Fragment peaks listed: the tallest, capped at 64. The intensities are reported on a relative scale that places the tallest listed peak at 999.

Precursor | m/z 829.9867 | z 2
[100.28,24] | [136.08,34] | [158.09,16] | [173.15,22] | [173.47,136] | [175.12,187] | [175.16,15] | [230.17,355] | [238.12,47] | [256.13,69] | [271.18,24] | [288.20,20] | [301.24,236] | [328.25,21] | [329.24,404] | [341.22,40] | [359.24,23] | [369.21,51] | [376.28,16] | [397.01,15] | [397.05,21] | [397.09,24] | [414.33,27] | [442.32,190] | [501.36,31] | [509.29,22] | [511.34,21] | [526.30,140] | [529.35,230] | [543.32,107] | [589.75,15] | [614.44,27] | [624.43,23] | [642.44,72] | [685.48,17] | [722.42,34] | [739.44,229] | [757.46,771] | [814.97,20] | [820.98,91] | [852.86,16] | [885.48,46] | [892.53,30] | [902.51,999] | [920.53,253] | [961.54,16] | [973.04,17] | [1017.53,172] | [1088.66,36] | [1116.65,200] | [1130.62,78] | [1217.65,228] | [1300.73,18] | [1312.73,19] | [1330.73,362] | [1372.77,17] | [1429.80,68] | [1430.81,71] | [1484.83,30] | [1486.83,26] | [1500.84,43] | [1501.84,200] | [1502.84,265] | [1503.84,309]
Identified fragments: 136.08 imm. Y, 158.09 y1-17, 175.12 y1, 230.17 intact tag, 238.12 internal-PSA-18, 256.13 internal-PSA, 271.18 y2-17, 288.20 y2, 301.24 a1, 329.24 b1, 359.24 y3, 369.21 internal-PSAI, 414.33 a2, 442.32 b2, 501.36 a3, 511.34 b3-18, 526.30 y5-17, 529.35 b3, 543.32 y5, 614.44 a4, 624.43 b4-18, 642.44 b4, 722.42 y7-17, 739.44 y7, 757.46 b5, 820.98 p-18^2, 885.48 y8-17, 892.53 a6, 902.51 y8, 920.53 b6, 1017.53 y9, 1088.66 a8, 1116.65 b8, 1130.62 y10, 1217.65 y11, 1300.73 b10, 1312.73 y12-18, 1330.73 y12
Best candidate: (tmt)-VLSIDYPVPSAIR 99%
Modified residues: a TMT 6/10/11-plex tag on the N-terminus | Calculated mass: 1657.9606 Da | Bond coverage: 10 of 12 | Source protein: Chitin synthase (CTHT_0051660, G0SDG1) | Position in protein: 141-153 | Taxon: Chaetomium thermophilum | Observed mass: 1657.959 Da | Residues whose order the peaks leave open: P7-V8, P9-S10

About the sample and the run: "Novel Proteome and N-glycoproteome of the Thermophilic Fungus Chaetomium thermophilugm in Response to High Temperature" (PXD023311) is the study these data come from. Sample from Thermochaetoides thermophila. The sample: strain: CGMCC 3.17990; material: mycelium; medium: CCM medium; time: 3 days growth; temperature: 30, 50 and 55 °C mixed in one TMT set; fraction: 1. The digest was prepared with trypsin. Note that the data were acquired on Q Exactive Plus with HCD fragmentation.